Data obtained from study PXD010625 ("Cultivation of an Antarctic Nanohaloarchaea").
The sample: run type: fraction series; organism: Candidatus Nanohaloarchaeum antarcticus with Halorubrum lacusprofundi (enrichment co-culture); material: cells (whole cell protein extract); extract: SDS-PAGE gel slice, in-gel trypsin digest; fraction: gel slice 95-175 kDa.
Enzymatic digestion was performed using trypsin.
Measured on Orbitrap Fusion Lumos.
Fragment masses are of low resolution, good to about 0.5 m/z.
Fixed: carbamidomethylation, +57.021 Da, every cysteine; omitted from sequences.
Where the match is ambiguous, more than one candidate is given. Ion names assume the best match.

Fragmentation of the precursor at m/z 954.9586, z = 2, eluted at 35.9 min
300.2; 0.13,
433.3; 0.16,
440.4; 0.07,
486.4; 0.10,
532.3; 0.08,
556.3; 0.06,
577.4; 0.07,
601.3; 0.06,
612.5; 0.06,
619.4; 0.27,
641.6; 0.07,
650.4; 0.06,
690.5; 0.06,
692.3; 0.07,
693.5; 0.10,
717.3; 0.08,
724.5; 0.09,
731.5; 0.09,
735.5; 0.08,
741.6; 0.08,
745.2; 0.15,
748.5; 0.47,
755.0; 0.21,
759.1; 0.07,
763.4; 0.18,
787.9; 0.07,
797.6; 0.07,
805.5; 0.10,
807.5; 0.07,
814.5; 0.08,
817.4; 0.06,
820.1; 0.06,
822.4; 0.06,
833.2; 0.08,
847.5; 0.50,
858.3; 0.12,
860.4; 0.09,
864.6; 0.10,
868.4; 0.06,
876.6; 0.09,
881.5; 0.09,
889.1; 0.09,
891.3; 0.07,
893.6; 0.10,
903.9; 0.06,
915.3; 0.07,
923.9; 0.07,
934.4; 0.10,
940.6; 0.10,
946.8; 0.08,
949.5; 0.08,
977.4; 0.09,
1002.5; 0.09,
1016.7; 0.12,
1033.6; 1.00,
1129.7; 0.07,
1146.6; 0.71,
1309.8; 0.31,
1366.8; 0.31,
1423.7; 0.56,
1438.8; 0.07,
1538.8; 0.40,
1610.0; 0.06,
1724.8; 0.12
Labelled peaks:
| m/z | ion |
|---|---|
| 300.2 | b3+ |
| 433.3 | y4+ |
| 486.4 | b5+ |
| 532.3 | y5+ |
| 601.3 | y6-H2O+ |
| 619.4 | y6+ |
| 735.5 | a8+ |
| 748.5 | y7+ |
| 763.4 | b8+ |
| 805.5 | y15++ |
| 847.5 | y8+ |
| 876.6 | b9+ |
| 1033.6 | y9+ |
| 1129.7 | y10-NH3+ |
| 1146.6 | y10+ |
| 1309.8 | y11+ |
| 1366.8 | y12+ |
| 1423.7 | y13+ |
| 1538.8 | y14+ |
| 1610.0 | y15+ |
| 1724.8 | y16+ |
Top hit: LADADGGYLWVESVGSNR
Match confidence: firm
Modifications: none; Molecular formula: C83H125N23O29; Calculated monoisotopic mass: 1907.9014 Da; Bond coverage: 13 of 17